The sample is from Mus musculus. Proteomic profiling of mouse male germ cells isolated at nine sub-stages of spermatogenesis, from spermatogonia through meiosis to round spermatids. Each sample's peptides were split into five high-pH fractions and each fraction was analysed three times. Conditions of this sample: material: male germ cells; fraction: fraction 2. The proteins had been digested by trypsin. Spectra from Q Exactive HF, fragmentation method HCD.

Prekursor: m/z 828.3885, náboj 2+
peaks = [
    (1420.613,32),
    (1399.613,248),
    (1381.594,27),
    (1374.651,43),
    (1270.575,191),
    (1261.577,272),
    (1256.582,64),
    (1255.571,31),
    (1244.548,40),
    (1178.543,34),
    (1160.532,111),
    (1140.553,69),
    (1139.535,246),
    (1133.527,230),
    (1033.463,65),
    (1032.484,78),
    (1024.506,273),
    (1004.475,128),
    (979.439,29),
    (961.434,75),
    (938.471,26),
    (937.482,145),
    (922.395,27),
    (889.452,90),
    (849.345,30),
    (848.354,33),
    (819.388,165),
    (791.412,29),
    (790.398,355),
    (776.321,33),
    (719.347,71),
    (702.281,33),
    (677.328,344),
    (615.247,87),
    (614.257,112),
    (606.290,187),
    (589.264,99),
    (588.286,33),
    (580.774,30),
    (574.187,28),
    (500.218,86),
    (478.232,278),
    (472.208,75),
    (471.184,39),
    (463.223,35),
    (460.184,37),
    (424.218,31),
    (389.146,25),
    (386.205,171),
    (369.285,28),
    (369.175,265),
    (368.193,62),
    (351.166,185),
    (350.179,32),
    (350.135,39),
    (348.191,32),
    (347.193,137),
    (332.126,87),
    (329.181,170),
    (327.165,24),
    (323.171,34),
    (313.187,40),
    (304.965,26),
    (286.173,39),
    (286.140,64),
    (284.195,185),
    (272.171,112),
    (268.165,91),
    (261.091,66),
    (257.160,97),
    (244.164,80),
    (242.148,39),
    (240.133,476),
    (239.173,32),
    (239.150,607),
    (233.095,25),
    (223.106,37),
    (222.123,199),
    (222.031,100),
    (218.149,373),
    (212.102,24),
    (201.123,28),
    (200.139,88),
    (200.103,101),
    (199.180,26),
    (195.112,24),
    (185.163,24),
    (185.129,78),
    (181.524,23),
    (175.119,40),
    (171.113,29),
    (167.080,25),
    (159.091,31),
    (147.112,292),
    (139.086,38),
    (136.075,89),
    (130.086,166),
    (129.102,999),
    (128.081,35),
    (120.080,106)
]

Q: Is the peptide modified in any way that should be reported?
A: None.

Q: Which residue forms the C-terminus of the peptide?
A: Lysine, symbol K.

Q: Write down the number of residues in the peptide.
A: 14 amino acid residues.

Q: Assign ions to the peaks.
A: 147.112 y1 | 218.149 y2 | 347.193 y3 | 478.232 y4 | 606.290 y5 | 677.328 y6 | 790.398 y7 | 937.482 y8 | 1024.506 y9 | 1139.535 y10 | 1270.575 y11 | 1399.613 y12 | 257.160 b2 | 386.205 b3 | 979.439 b8 | 1178.543 b10 | 129.102 y1-H2O | 130.086 y1-NH3 | 200.139 y2-H2O | 201.123 y2-NH3 | 329.181 y3-H2O | 588.286 y5-H2O | 589.264 y5-NH3 | 1381.594 y12-H2O | 239.150 b2-H2O | 240.133 b2-NH3 | 368.193 b3-H2O | 369.175 b3-NH3 | 500.218 b4-NH3 | 614.257 b5-H2O | 615.247 b5-NH3 | 702.281 b6-NH3 | 848.354 b7-H2O | 849.345 b7-NH3 | 961.434 b8-H2O | 1032.484 b9-H2O | 1033.463 b9-NH3 | 1160.532 b10-H2O | 580.774 b10-H2O^2 | 1420.613 b12-H2O | 819.388 p-H2O^2 | 185.129 internal-LA | 200.103 internal-AQ | 233.095 internal-EM-CO | 261.091 internal-EM | 313.187 internal-LAQ | 332.126 internal-MEA | 348.191 internal-SFL | 350.135 internal-DSF | 389.146 internal-QME | 460.184 internal-AQME | 120.080 Imm-F

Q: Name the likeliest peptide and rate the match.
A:
1. QKEMDSFLAQMEAK, 99%

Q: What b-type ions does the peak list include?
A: b2, b3, b8 and b10.

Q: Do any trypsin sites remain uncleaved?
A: Missed cleavages: 1; C-terminal to K2.